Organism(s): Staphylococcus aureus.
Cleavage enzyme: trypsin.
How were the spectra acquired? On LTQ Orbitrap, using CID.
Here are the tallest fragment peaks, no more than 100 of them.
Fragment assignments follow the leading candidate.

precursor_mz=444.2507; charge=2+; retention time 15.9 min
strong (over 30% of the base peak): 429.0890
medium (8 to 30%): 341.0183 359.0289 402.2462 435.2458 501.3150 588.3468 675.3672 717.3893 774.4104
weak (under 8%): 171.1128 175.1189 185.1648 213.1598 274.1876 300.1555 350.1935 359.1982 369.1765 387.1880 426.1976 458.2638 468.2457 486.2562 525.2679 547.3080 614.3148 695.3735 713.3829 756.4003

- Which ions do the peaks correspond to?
  175.1189 -> y1, 274.1876 -> y2, 402.2462 -> y3, 501.3150 -> y4, 588.3468 -> y5, 717.3893 -> y6, 359.1982 -> y6^2, 774.4104 -> y7, 171.1128 -> b2, 300.1555 -> b3, 387.1880 -> b4, 486.2562 -> b5, 614.3148 -> b6, 713.3829 -> b7, 350.1935 -> y6-18^2, 756.4003 -> y7-18, 369.1765 -> b4-18, 468.2457 -> b5-18, 695.3735 -> b7-18, 458.2638 -> a5, 435.2458 -> precursor-18^2

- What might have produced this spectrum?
  1. LGESVQVR	very high